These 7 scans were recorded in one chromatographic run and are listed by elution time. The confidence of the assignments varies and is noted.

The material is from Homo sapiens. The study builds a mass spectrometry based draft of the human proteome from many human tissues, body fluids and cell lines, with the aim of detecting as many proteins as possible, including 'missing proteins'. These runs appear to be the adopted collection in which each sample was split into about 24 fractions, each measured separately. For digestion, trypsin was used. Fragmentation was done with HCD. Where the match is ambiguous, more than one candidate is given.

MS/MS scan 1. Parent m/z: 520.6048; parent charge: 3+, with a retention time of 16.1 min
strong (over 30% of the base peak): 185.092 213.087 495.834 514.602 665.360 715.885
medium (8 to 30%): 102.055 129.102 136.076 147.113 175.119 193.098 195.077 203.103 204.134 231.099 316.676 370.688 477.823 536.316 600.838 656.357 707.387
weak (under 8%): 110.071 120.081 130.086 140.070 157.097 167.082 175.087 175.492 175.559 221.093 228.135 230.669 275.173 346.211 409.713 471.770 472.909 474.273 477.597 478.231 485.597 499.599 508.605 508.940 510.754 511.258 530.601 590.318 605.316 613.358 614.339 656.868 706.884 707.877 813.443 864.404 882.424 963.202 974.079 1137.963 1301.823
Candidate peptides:
- [Acetyl]-STEEARKELQAAGK	99%
Explained peaks: a1+ = 102.06, y1-H2O+ = 129.10, y1-NH3+ = 130.09, y1+ = 147.11, a2+ = 203.10, y2+ = 204.13, b2-H2O+ = 213.09, b2+ = 231.10, y3+ = 275.17, y4+ = 346.21, y5+ = 474.27, b8-H2O++ = 478.23, p-H2O+++ = 514.60, y10++ = 536.32, y11++ = 600.84, y12-H2O++ = 656.36, y12++ = 665.36, y13-H2O++ = 706.88, y13-H2O++ isotope = 707.39, y13++ = 715.89

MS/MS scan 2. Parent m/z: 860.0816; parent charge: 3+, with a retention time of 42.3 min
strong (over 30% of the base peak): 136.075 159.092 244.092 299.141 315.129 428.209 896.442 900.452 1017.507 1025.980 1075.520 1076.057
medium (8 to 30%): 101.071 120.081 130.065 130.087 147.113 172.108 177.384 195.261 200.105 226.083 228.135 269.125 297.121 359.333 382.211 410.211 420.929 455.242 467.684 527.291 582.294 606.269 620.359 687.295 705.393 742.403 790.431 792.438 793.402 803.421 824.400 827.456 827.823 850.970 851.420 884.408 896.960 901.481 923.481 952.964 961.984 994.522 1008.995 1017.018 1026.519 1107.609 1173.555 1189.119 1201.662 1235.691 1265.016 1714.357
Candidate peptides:
- ENALVQMADGNQAQLAMSHLNGHK selected as M+1	90%
Explained peaks: immonium Q = 101.07, y1-NH3+ = 130.09, y1+ = 147.11, b2-H2O+ = 226.08, b2+ = 244.09, b3-H2O+ = 297.12, b3+ = 315.13, b4-H2O+ = 410.21, b4+ = 428.21, y4+ = 455.24, b5+ = 527.29, y6+ = 705.39, y17++ = 896.44, y18-H2O++ = 952.96, y19++ = 1025.98, y20++ = 1075.52

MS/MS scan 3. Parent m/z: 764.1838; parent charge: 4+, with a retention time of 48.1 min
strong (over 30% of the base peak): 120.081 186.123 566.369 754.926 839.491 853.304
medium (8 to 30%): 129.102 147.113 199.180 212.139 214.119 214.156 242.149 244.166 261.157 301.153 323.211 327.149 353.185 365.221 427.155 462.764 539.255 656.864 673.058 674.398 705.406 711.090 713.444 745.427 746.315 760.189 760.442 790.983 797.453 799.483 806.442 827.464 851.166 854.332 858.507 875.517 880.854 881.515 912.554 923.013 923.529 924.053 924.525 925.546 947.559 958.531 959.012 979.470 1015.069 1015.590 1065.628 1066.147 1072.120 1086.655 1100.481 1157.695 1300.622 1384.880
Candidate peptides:
- NVSLKGTVIIIANHGDRIDIPPGAVLENK	90%
Explained peaks: y1-H2O+ = 129.10, y1+ = 147.11, a2+ = 186.12, b2+ = 214.12, y2+ = 261.16, b3+ = 301.15, y9++ = 462.76, b19+++ = 673.06, y15++ = 797.45, b8+ = 799.48, y8+ = 827.46, b25+++ = 851.17, y25+++ = 880.85, b9+ = 912.55, y9+ = 924.53, y27+++ = 947.56, y19++ = 1015.07, b20++ = 1065.63

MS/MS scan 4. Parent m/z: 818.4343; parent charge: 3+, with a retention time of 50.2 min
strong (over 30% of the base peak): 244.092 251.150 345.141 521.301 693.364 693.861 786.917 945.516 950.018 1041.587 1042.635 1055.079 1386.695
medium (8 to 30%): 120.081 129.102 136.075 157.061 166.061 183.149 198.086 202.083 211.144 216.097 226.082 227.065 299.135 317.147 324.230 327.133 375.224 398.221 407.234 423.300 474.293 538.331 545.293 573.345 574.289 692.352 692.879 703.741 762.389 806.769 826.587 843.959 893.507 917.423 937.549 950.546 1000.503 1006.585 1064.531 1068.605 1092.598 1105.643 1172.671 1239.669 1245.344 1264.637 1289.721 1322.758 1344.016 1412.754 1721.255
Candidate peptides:
- [Acetyl]-SNTPILVDGKDVMPEVNKVLDK	90%
Explained peaks: y1-H2O+ = 129.10, a2+ = 216.10, b2-H2O+ = 226.08, b2-NH3+ = 227.07, b2+ = 244.09, a3+ = 317.15, int PIL = 324.23, b3-H2O+ = 327.13, b3+ = 345.14, y3+ = 375.22, int PILV = 423.30, y4+ = 474.29, y9++ = 521.30, y12++ = 693.86, y17++ = 950.02, y9+ = 1041.59, y19++ = 1055.08, b12-NH3+ = 1264.64

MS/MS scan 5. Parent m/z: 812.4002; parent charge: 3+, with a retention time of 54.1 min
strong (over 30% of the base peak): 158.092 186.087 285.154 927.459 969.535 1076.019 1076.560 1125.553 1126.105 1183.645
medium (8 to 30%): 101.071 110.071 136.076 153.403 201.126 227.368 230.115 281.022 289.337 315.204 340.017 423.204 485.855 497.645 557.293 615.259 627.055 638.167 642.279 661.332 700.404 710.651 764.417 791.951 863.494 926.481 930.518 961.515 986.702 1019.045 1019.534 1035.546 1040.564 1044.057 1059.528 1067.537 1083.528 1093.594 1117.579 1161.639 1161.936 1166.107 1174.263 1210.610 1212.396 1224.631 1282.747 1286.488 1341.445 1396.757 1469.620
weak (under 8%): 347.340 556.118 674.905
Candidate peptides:
- NAVNDAGFHLNNQLYDIITM[Oxidation]R	90%
Explained peaks: immonium Q = 101.07, immonium H = 110.07, immonium Y = 136.08, a2+ = 158.09, b2+ = 186.09, b3+ = 285.15, y3+ = 423.20, b7+ = 642.28, y7+ = 927.46, y18++ = 1076.02, y19++ = 1125.55

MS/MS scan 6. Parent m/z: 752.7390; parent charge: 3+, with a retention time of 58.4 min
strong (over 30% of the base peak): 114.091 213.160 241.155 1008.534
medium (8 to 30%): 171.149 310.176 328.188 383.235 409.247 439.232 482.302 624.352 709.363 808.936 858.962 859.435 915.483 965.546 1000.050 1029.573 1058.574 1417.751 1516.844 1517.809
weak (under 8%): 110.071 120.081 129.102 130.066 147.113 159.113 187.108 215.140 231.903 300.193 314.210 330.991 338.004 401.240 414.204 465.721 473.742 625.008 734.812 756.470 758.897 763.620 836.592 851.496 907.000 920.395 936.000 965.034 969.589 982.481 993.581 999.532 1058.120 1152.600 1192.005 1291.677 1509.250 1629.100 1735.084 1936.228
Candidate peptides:
- [Acetyl]-VVSVLTVVHQDWLNGKEYK	90%
Explained peaks: immonium H = 110.07, a1+ = 114.09, y1-H2O+ = 129.10, y1+ = 147.11, int VS-CO = 159.11, int VS = 187.11, a2+ = 213.16, int LT = 215.14, b2+ = 241.16, a3+ = 300.19, y2+ = 310.18, int VLT = 314.21, b3+ = 328.19, int SVLT = 401.24, b4-H2O+ = 409.25, y15++ = 915.48, y17-H2O++ = 999.53, y17++ = 1008.53

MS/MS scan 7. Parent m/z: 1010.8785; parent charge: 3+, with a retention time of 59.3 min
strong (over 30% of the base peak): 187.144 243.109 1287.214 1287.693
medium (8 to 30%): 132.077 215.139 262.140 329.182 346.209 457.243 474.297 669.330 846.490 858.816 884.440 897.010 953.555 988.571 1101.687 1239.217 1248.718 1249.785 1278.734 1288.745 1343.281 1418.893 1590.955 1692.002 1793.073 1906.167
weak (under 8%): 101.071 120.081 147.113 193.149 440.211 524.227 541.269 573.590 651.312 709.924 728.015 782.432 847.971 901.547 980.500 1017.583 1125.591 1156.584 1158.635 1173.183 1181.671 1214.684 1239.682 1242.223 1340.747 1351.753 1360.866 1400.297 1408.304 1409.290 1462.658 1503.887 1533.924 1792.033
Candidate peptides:
- TLNQPDSQLQLTTGN[Deamidated]GLFLSEGLKLVDK	55%
- TLNQPDSQLQLTTGNGLFLSEGLKLVDK selected as M+1	20%
- TLNQPDSQLQ[Deamidated]LTTGNGLFLSEGLKLVDK	10%
- TLNQPDSQ[Deamidated]LQLTTGNGLFLSEGLKLVDK	5%
Explained peaks (first sequence): immonium Q = 101.07, immonium F = 120.08, y1+ = 147.11, a2+ = 187.14, b2+ = 215.14, int NQ = 243.11, y2+ = 262.14, b3+ = 329.18, b4-NH3+ = 440.21, b4+ = 457.24, y4+ = 474.30, b6-H2O+ = 651.31, b6+ = 669.33, y13++ = 709.92, y8+ = 901.55, y9+ = 988.57, y11+ = 1248.72, y24++ = 1287.69